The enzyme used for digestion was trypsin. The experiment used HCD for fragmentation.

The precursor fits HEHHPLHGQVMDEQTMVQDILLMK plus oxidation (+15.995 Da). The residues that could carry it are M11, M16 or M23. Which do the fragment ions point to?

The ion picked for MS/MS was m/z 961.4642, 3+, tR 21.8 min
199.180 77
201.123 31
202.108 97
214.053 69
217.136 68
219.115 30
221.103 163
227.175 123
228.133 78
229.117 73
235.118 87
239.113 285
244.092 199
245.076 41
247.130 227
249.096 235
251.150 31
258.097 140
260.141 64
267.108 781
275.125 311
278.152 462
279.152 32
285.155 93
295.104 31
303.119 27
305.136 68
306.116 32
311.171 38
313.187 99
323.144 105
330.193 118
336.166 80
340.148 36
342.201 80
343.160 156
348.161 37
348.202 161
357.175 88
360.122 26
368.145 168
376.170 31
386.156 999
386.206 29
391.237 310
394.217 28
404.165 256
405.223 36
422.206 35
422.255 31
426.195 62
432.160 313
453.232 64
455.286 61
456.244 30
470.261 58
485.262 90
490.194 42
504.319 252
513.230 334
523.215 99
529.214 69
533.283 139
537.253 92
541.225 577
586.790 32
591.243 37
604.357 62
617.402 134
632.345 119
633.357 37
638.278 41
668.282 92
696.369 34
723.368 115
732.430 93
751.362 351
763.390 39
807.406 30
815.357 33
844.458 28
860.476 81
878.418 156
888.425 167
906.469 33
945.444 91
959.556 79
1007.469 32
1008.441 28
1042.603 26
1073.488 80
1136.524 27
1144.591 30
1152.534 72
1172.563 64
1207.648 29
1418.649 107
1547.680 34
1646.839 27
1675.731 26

The ions y10+ at 1207.648, b12+ at 1418.649 and b13+ at 1547.680 fit M16 and not M11. Looking at y2+ at 278.152, y3+ at 391.237 and y4+ at 504.319, the match is with M16, not with M23. Answer: M16 (HEHHPLHGQVMDEQTM(ox)VQDILLMK).

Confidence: almost certain, 99%
Annotated peaks: 386.16 (b3-H2O+); 267.11 (b2+); 541.23 (b4+); 278.15 (y2+); 751.36 (b6+); 513.23 (a4+); 275.13 (internal HH); 391.24 (y3+); 239.11 (a2+); 404.17 (b3+); 504.32 (y4+); 249.10 (b2-H2O+); 247.13 (internal HH-CO); 244.09 (internal QD); 888.43 (b7+); 348.20 (internal HPL); 343.16 (internal VQD); 533.28 (internal PLHGQ); 617.40 (y5+); 227.18 (internal IL); 723.37 (a6+); 1418.65 (b12+); 323.14 (internal HGQ); 523.22 (b4-H2O+); 732.43 (y6+); 285.16 (internal GQV); 537.25 (b9++); 945.44 (b8+); 485.26 (internal HHPL); 357.18 (internal QDI); 235.12 (internal HP); 860.48 (y7+); 1073.49 (b9+); 342.20 (internal DIL); 959.56 (y8+); 228.13 (internal QV); 199.18 (internal IL-CO); 229.12 (internal DI); 260.14 (y2-H2O+); 1172.56 (b10+); 455.29 (internal DILL); 470.26 (internal QDIL); 490.19 (internal M(ox)VQD); 638.28 (b5+); 245.08 (internal DE); 348.16 (internal TM(ox)V); 405.22 (internal PLHG); 1547.68 (b13+); 586.79 (b10++); 376.17 (a3+); 251.15 (internal LH); 201.12 (internal DI-CO); 456.24 (internal VQDI); 1207.65 (y10+); 1675.73 (b14+)